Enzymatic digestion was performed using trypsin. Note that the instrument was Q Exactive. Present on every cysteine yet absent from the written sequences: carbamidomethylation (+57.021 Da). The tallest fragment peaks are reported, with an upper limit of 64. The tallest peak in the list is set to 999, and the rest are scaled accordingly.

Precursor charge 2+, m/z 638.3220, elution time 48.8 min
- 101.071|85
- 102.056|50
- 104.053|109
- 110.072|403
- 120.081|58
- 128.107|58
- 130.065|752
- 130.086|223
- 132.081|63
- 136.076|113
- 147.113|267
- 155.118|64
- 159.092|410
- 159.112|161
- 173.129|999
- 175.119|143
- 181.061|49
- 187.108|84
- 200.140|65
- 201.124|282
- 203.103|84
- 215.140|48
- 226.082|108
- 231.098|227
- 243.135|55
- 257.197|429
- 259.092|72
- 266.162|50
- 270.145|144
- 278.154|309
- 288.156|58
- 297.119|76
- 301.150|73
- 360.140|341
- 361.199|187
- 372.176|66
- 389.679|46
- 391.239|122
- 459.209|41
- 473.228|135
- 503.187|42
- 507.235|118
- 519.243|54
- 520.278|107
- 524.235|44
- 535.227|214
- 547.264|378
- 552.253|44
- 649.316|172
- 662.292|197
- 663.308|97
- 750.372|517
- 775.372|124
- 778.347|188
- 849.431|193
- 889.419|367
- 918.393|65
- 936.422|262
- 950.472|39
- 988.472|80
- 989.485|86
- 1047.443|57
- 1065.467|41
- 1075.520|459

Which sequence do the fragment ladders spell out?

A precursor at m/z 638.3220 with charge 2+ means a neutral mass of 1274.629 Da.

y ladder as read from the C-terminus, with water plus a proton (19.018) as the base:
y1 175.119: +156.101 = R
y2 361.199: +186.080 = W
y? 547.264: +186.065 = maybe W, or A + D, or E + G; order not shown
y? 662.292: +115.028 = D
y? 775.372: +113.080 = L/I
y? 889.419: +114.047 = N
y? 1075.520: +186.101 = maybe S + V; order not shown
From the final y ion to the whole peptide (MH+): 200.12 = maybe L/I + S, or T + V; order not shown

b series | from N-terminus | start H+ (1.007):
b2 201.124: +200.117 = maybe L/I + S, or T + V; order not shown
b3 288.156: +87.032 = S

b 288.156 plus y 889.419 differs from the neutral mass plus two protons by 99.07 = V

These steps get as far as {200.117}SVNLD{186.065}WR, leaving the gaps open. Mass does not tell L from I, so L stands for either.

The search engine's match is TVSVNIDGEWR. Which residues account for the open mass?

The gap of 200.117 is TV, calculated 200.116.
The gap of 186.065 is GE, calculated 186.064.
Peptide mass: 1274.626 Da (calculated).

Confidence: 99%
Matched peaks: 102.056 is immonium E, 159.092 is immonium W, 173.129 is a2, 175.119 is y1, 201.124 is b2, 270.145 is b3-H2O, 288.156 is b3, 301.150 is internal SVN, 361.199 is y2, 547.264 is y4, 662.292 is y5, 775.372 is y6, 889.419 is y7, 1075.520 is y9